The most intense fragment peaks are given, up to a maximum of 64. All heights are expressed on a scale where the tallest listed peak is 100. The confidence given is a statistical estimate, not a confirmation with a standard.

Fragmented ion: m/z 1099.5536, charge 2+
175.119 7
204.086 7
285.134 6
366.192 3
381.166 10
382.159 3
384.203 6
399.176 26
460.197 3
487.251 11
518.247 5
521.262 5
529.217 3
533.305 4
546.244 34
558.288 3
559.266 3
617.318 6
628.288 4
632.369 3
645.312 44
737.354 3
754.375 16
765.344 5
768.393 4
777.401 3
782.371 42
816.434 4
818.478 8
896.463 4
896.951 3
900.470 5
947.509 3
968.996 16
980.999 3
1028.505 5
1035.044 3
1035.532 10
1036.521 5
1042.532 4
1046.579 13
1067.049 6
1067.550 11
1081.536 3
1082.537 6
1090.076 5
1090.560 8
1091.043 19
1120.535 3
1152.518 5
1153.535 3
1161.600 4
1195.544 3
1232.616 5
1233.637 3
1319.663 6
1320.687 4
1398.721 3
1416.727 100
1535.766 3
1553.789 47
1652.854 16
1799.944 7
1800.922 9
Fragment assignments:
175.12 → y1
285.13 → internal FH
381.17 → b3-H2O
384.20 → internal HFV
399.18 → b3
518.25 → a4
521.26 → internal HFVH
529.22 → b4-NH3
533.31 → y5
546.24 → b4
617.32 → a5
628.29 → b5-NH3
632.37 → y6
645.31 → b5
754.38 → a6
765.34 → b6-NH3
768.39 → y15-H2O 2+
777.40 → y15 2+
782.37 → b6
818.48 → y8
900.47 → y17 2+
947.51 → y9
969.00 → y18 2+
1042.53 → y19 2+
1046.58 → y10
1090.56 → p-H2O 2+
1091.04 → p-NH3 2+
1152.52 → b10
1161.60 → y11
1319.66 → y13
1398.72 → y14-H2O
1416.73 → y14
1535.77 → y15-H2O
1553.79 → y15
1652.85 → y16
1799.94 → y17
Potential peptides: {"NFHFVHPSADVESVVSGTIR": "99%"}
Molecular formula: C98H148N28O30 | Matched intensity: 79% | Cleavages seen: 14 of 19 | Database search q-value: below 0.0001 | Source protein: Multifunctional fusion protein (A0A7M7LJ07) | Protein positions: 324-343 | Measured neutral mass: 2197.093 Da | Order taken from the database: S8-A9, S13-V14, S16-I19

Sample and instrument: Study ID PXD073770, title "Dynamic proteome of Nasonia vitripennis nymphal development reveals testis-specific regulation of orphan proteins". The sample material stems from Nasonia vitripennis. Enzyme: trypsin. Acquisition instrument: Q Exactive HF.